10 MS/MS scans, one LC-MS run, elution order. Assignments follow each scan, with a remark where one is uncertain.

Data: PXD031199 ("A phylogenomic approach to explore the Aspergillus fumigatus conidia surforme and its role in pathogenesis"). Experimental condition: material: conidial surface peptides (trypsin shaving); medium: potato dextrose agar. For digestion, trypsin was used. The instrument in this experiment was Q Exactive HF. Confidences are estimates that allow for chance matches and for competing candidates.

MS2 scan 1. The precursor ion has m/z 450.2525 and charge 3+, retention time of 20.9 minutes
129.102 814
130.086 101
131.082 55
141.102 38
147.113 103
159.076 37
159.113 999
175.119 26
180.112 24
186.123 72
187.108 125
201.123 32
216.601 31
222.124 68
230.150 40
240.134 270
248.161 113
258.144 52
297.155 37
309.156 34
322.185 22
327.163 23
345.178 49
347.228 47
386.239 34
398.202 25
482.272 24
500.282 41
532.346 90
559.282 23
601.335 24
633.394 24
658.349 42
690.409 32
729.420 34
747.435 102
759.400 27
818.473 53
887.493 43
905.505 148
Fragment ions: 147.11 -> y1 +K, 248.16 -> y2 +T, 347.23 -> y3 +V, 532.35 -> y5 +GK, 633.39 -> y6 +T, 690.41 -> y7 +G, 747.44 -> y8 +G, 818.47 -> y9 +A, 905.51 -> y10 +S, 187.11 -> b2 +SV, 129.10 -> y1-H2O, 130.09 -> y1-NH3, 230.15 -> y2-H2O, 729.42 -> y8-H2O, 887.49 -> y10-H2O, 159.11 -> a2, 131.08 -> internal SA-CO, 159.08 -> internal SA, 186.12 -> internal GK, 201.12 -> internal VT, 240.13 -> internal EK-H2O, 258.14 -> internal EK, 345.18 -> internal EKS, 386.24 -> internal TGKV
Call: SVEKSAGGTGKVTK [secure, 99%]

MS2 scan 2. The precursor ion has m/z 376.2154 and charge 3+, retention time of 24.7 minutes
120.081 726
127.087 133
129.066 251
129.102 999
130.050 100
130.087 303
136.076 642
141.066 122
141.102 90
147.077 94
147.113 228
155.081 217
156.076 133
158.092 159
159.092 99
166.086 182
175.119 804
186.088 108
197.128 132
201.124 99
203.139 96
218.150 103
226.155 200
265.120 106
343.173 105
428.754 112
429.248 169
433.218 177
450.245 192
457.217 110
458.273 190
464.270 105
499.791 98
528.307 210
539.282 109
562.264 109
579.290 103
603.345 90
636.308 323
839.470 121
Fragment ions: 175.12 -> y1 +R, 603.35 -> y5, 428.75 -> y7(2+) +PR, 464.27 -> y8(2+) +A, 499.79 -> y9(2+) +A, 528.31 -> y10(2+) +G, 129.07 -> b2 +AG, 158.09 -> y1-NH3, 839.47 -> y7-NH3, 636.31 -> b7-NH3
Call: AGAAPRETVVR [secure, 99%]

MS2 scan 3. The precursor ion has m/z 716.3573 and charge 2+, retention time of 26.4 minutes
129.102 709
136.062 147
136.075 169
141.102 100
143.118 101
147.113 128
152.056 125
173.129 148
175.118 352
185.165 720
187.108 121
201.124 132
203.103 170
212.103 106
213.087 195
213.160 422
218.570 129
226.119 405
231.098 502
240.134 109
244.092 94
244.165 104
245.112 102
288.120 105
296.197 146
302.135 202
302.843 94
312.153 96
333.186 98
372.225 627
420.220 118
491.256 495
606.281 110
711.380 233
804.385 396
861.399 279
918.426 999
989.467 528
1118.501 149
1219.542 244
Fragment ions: 175.12 -> y1 +R, 333.19 -> y3 +AS, 420.22 -> y4 +S, 491.26 -> y5 +A, 606.28 -> y6 +D, 804.39 -> y8 +PT, 861.40 -> y9 +G, 918.43 -> y10 +G, 989.47 -> y11 +A, 1118.50 -> y12 +E, 1219.54 -> y13 +T, 213.16 -> b2 +IV, 296.20 -> b3-H2O, 185.17 -> a2, 173.13 -> internal VT-CO, 201.12 -> internal VT, 203.10 -> internal TE-CO, 212.10 -> internal GGP, 213.09 -> internal TE-H2O, 231.10 -> internal TE, 288.12 -> internal TDA, 302.14 -> internal TEA
Call: IVTEAGGPTDASASR [secure, 99%]

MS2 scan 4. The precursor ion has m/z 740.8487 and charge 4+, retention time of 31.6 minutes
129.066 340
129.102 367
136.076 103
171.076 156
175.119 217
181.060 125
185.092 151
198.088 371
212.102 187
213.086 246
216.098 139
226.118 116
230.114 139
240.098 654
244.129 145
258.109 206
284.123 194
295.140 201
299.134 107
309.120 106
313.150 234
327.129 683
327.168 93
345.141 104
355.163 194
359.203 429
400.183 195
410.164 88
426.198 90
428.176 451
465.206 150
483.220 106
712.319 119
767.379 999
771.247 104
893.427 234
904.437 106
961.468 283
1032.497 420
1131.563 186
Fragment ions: 175.12 -> y1 +R, 359.20 -> y3 +PS, 767.38 -> y7, 904.44 -> y8 +H, 961.47 -> y9 +G, 1032.50 -> y10 +A, 1131.56 -> y11 +V, 893.43 -> y18(2+), 258.11 -> b2 +[+42.0106]-SQ, 345.14 -> b3 +S, 240.10 -> b2-H2O, 327.13 -> b3-H2O, 428.18 -> b4-H2O, 230.11 -> a2, 129.07 -> internal AG, 185.09 -> internal PS, 198.09 -> internal QS-H2O, 213.09 -> internal PD, 216.10 -> internal QS, 226.12 -> internal AAT-H2O, 244.13 -> internal AAT, 284.12 -> internal PDA, 295.14 -> internal PSQ-H2O, 313.15 -> internal PSQ, 327.17 -> internal QTP, 355.16 -> internal PDAA, 400.18 -> internal PSQS, 426.20 -> internal PDAAA
Call: [+42.0106]-SQSTPSQSTQTPDAAATQVAGHPSSHPSR [probable, 90%]

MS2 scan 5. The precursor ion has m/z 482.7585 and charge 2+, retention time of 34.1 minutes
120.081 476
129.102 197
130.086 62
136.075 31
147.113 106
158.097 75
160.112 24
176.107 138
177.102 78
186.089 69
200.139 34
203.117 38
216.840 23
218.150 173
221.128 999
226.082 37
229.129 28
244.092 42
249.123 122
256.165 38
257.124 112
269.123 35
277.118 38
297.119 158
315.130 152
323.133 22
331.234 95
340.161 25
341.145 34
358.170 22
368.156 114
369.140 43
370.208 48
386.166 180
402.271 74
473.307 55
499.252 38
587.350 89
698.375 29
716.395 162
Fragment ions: 147.11 -> y1 +K, 218.15 -> y2 +A, 331.23 -> y3 +I, 402.27 -> y4 +A, 473.31 -> y5 +A, 587.35 -> y6 +N, 716.40 -> y7 +E, 249.12 -> b2 +TF, 129.10 -> y1-H2O, 130.09 -> y1-NH3, 200.14 -> y2-H2O, 221.13 -> a2, 186.09 -> internal NA, 226.08 -> internal EN-H2O, 244.09 -> internal EN, 256.17 -> internal AAI, 257.12 -> internal NAA, 277.12 -> internal FE, 297.12 -> internal ENA-H2O, 315.13 -> internal ENA, 370.21 -> internal NAAI, 386.17 -> internal ENAA, 120.08 -> immonium F
Call: TFENAAIAK [secure, 99%]

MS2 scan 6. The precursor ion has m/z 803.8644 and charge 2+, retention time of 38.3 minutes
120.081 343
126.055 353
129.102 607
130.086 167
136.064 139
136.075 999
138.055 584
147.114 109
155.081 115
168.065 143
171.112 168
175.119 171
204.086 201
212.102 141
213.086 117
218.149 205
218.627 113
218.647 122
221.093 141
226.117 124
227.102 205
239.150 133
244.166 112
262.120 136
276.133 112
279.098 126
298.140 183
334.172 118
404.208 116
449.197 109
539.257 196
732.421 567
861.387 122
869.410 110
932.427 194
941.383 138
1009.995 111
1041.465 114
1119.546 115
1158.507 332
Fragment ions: 147.11 -> y1 +K, 218.15 -> y2 +A, 404.21 -> y4 +AD, 861.39 -> y8, 932.43 -> y9 +A, 1158.51 -> y11 +PE, 171.11 -> b2 +LG, 334.17 -> b3 +Y, 449.20 -> b4 +D, 129.10 -> y1-H2O, 130.09 -> y1-NH3, 136.08 -> immonium Y
Call: LGYDPEAEQAEADAK [secure, 99%]

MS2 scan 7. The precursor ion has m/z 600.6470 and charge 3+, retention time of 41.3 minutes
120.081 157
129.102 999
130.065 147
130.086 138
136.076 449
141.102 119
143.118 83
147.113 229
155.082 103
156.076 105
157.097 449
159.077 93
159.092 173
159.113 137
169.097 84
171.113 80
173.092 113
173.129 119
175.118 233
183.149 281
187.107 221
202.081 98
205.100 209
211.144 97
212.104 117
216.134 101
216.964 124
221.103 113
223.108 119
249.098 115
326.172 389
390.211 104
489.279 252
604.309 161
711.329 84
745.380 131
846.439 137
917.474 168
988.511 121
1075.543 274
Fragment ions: 175.12 -> y1 +R, 390.21 -> y4 +SGA, 489.28 -> y5 +V, 604.31 -> y6 +D, 846.44 -> y8 +NK, 917.47 -> y9 +A, 988.51 -> y10 +A, 1075.54 -> y11 +S, 187.11 -> b2 +VS, 169.10 -> b2-H2O, 159.11 -> a2, 326.17 -> internal PLD
Call: VSNPLDVSAANKDVSGAR [secure, 99%]

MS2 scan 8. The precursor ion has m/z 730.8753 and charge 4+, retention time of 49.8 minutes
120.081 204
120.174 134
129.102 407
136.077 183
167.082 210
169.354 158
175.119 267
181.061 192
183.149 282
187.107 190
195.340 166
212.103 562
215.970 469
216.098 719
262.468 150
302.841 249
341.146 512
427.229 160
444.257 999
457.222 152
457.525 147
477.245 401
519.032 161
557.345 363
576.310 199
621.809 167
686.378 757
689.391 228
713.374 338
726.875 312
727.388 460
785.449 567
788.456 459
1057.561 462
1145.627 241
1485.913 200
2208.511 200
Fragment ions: 175.12 -> y1 +R, 444.26 -> y4 +PAT, 557.35 -> y5 +I, 686.38 -> y6 +E, 785.45 -> y7 +V, 1057.56 -> y10 +GNT, 621.81 -> b13(2+), 726.88 -> b15(2+) +PI, 427.23 -> y4-NH3, 167.08 -> b2-H2O, 216.10 -> internal GSA, 341.15 -> internal PNE
Call: SPRDARGSASGSLPIPNEAGNTVEIPATR [probable, 90%]

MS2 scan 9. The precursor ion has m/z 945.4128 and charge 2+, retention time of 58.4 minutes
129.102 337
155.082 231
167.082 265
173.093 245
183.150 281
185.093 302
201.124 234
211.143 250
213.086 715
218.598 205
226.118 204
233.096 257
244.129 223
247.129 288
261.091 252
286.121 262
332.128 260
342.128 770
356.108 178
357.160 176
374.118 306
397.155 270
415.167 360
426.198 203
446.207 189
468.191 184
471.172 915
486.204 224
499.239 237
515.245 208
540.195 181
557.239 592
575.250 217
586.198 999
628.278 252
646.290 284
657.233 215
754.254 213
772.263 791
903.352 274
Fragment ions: 247.13 -> y2 +DL, 903.35 -> y8, 261.09 -> b2 +EM, 332.13 -> b3 +A, 575.25 -> b6 +TAA, 646.29 -> b7 +A, 415.17 -> b4-H2O, 486.20 -> b5-H2O, 557.24 -> b6-H2O, 628.28 -> b7-H2O, 233.10 -> a2, 226.12 -> internal ATA-H2O, 244.13 -> internal ATA, 342.13 -> internal PDE, 356.11 -> internal DEE-H2O, 374.12 -> internal DEE, 471.17 -> internal PDEE, 586.20 -> internal PDEED, 657.23 -> internal PDEEDA
Call: EMATAAAMPLPDEEDADL [probable, 90%]

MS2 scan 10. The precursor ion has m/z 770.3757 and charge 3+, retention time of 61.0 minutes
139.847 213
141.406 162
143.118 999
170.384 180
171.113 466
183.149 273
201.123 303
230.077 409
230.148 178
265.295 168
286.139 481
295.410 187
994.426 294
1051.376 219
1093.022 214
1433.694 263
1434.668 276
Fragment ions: 994.43 -> y8, 1433.69 -> y12, 171.11 -> b2 +GL, 286.14 -> b3 +D, 143.12 -> a2, 230.08 -> internal DN, 230.15 -> internal TK
Call: GLDIDNFTPLTKEEMMARLD [uncertain, 60%]